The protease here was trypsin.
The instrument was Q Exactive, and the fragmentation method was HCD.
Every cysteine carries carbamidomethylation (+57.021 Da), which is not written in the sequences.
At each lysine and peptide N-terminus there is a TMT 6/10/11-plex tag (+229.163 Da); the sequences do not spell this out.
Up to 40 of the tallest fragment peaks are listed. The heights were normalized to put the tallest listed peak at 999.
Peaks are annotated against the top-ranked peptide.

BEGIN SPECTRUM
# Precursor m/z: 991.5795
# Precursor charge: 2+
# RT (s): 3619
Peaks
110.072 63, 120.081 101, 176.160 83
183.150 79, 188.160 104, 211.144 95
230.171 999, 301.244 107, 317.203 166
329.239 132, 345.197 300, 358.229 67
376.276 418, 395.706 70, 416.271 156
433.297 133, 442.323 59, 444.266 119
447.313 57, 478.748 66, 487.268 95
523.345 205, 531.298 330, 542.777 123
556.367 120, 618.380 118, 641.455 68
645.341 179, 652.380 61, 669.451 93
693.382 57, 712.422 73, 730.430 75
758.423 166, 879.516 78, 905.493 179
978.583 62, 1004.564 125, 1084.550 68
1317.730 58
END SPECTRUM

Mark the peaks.
120.081 → F immonium
230.171 → cleaved tag
317.203 → b1
376.276 → y1
416.271 → b2
523.345 → y2
531.298 → b3
645.341 → b4
730.430 → a5
758.423 → b5
879.516 → y5
905.493 → b6
978.583 → y6
1004.564 → b7

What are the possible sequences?
SVDNLFVVVQEFK (0.90)

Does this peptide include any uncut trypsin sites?
No missed cleavages.

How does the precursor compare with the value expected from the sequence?
The expected m/z is 991.5718, making the error +7.8 ppm.

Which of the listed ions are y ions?
y1, y2, y5 and y6.

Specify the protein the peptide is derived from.
tRNA (guanine(6)-N(2))-methyltransferase THUMP3 (Thumpd3, P97770), residues 92 to 104.